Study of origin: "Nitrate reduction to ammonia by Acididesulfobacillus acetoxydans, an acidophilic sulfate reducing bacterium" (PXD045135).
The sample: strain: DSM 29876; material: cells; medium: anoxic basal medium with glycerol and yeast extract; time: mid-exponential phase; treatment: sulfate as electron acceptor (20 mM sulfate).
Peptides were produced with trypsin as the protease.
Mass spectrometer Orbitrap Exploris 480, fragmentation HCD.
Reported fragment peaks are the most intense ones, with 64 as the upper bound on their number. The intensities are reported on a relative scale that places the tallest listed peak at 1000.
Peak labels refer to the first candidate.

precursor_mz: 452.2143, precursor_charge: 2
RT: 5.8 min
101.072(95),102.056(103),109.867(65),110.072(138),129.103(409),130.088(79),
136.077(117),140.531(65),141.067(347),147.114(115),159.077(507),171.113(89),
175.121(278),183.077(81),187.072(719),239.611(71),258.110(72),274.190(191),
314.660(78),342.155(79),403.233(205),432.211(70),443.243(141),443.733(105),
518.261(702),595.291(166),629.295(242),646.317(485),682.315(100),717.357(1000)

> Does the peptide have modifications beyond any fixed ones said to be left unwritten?
The answer is no.

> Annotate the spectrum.
101.072 → Q immonium
102.056 → E immonium
159.077 → a2
175.121 → y1
187.072 → b2
258.110 → b3
274.190 → y2
314.660 → y5-H2O^2
403.233 → y3
518.261 → y4
629.295 → y5-NH3
646.317 → y5
717.357 → y6

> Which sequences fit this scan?
GEAQDEVR [very strong]

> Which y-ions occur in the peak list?
y1, y2, y3, y4, y5 and y6.

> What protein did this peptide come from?
Chaperone protein ClpB (clpB, A0A8S0WGE1), residues 735 to 742.